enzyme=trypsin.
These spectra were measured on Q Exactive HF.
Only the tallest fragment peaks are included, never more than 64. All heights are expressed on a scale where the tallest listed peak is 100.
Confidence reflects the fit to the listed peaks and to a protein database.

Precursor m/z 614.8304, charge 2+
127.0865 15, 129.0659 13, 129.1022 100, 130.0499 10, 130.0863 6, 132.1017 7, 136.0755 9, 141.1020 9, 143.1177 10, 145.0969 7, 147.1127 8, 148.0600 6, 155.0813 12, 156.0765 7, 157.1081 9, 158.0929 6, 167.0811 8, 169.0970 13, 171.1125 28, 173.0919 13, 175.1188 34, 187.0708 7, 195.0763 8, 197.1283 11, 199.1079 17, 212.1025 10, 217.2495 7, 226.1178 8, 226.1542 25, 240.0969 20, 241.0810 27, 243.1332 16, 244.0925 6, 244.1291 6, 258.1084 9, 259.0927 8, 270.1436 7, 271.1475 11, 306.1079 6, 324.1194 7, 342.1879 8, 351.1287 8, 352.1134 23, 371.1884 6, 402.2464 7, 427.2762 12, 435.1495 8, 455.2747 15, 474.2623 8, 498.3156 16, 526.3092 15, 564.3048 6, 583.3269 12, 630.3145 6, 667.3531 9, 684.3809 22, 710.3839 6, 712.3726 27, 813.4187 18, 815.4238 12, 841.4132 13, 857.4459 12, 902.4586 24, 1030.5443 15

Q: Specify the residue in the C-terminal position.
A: It is leucine or isoleucine (L/I).

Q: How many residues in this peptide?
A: Residue count: 12.

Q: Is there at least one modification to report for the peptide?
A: No.

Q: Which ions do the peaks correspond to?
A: 132.1017 y1, 171.1125 a2, 199.1079 b2, 243.1332 y2-H2O, 371.1884 y3-H2O, 564.3048 y11^2, 630.3145 y6, 815.4238 y8, 902.4586 y9, 1030.5443 y10

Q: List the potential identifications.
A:
  TPKSGKGPSQEL, probability 0.99

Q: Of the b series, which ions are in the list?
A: b2.

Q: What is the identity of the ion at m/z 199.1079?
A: m/z 199.1079 is identified as b2, representing the first 2 residues (TP), charge 1+.